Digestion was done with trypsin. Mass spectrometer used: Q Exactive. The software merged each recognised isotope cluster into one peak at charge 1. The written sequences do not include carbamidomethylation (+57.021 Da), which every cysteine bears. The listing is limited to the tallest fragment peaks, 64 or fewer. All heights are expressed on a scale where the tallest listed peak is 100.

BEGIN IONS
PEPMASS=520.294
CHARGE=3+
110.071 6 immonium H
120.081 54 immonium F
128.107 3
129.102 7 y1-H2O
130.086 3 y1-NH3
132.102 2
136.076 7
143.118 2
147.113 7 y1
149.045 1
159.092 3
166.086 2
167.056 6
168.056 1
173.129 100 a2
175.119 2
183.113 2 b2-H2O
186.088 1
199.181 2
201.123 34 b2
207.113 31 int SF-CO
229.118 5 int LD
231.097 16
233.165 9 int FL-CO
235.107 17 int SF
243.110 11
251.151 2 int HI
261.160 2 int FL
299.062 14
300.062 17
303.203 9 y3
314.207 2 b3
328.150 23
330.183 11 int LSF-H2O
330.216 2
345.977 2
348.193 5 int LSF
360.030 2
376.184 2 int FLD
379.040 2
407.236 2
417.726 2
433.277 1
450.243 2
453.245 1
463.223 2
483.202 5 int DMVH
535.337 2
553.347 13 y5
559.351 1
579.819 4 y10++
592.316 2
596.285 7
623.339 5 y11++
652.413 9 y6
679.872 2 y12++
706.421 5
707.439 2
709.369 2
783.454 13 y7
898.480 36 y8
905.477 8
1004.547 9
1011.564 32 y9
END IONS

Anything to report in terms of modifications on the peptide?
No, nothing to report.

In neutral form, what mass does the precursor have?
1557.860 Da, i.e. (m/z − 1.00728) × 3.

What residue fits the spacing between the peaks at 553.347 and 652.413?
Observed difference: 99.066. Matching residue: valine (V). Residue mass: 99.068.

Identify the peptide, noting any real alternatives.
SLLSFLDMVHIGVK (confidence 99%)

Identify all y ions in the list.
y1, y3, y5, y6, y7, y8, y9, y10, y11 and y12.

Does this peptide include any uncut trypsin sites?
Missed cleavages: none.

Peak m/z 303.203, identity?
m/z 303.203 is identified as y3, representing the last 3 residues (GVK), charge 1+.

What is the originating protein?
Peptidase M14 domain-containing protein (NEMVEDRAFT_v1g103135, A7S3G8), residues 289 to 302.